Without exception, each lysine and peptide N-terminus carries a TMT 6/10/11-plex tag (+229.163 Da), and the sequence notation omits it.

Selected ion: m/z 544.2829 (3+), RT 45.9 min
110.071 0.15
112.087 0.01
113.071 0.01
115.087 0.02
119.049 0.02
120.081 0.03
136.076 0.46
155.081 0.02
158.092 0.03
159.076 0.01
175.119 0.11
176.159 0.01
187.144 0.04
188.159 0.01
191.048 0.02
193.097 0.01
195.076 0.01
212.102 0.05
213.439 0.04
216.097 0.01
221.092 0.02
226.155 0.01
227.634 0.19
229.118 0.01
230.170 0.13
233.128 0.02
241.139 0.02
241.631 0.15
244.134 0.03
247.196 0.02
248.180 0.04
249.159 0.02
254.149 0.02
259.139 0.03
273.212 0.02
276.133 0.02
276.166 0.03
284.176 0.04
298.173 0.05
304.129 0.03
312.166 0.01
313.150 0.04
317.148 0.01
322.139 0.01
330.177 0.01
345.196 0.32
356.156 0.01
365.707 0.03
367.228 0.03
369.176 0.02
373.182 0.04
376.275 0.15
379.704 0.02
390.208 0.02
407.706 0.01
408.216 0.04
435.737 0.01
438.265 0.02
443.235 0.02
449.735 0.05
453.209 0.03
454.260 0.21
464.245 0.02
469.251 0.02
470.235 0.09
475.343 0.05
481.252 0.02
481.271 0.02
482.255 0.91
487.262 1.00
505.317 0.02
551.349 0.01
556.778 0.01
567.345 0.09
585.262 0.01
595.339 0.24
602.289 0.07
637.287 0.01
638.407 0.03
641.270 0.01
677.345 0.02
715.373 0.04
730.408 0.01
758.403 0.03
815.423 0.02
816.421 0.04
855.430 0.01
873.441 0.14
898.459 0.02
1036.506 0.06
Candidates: {"DHLYGTLDPNTR": "secure, 99%"}
Mods: only the fixed ones; Elemental formula: C68[13C]4H112N19[15N]O23; Precursor error: -2.8 ppm; Explained intensity: 80%; Backbone bonds with an ion: 11 of 11; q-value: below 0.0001; Source protein: Cytoplasmic dynein 1 heavy chain 1 (DYNC1H1, A0A9L0TRH1); Neutral mass: 1629.827 Da; Stretches of unproven order: none
What each peak is: immonium H at 110.071; immonium R-NH3 at 112.087; immonium Y at 136.076; y1-NH3 at 158.092; int(GT) at 159.076; y1 at 175.119; int(YG-CO) at 193.097; int(PN) at 212.102; int(NT) at 216.097; int(YG) at 221.092; int(LD) at 229.118; cleaved tag at 230.170; b2++ at 241.631; y4++ at 244.134; y2-NH3 at 259.139; y2 at 276.166; b3++ at 298.173; int(YGT-H2O) at 304.129; int(PNT) at 313.150; int(YGT) at 322.139; b1 at 345.196; y3-NH3 at 373.182; b4++ at 379.704; y3 at 390.208; b5++ at 408.216; b6-H2O++ at 449.735; a2 at 454.260; b2-H2O at 464.245; y4-H2O at 469.251; y4-NH3 at 470.235; b2 at 482.255; y4 at 487.262; a3 at 567.345; y5-NH3 at 585.262; b3 at 595.339; y5 at 602.289; y6 at 715.373; a4 at 730.408; b4 at 758.403; b5 at 815.423; y7 at 816.421; y8-H2O at 855.430; y8 at 873.441; b6-H2O at 898.459; y9 at 1036.506

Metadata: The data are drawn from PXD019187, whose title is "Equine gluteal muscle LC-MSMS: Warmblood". Organism: Equus caballus. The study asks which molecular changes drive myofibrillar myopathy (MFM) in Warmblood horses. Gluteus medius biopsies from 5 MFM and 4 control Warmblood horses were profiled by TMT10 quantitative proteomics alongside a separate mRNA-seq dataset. Sample conditions: strain: Warmblood; material: gluteus medius muscle; mixed groups: myofibrillar myopathy and control horses in one TMT10 set; extract: RIPA buffer protein extract, tryptic peptides. Peptides were generated by digestion with trypsin. Mass spectrometer: Q Exactive HF.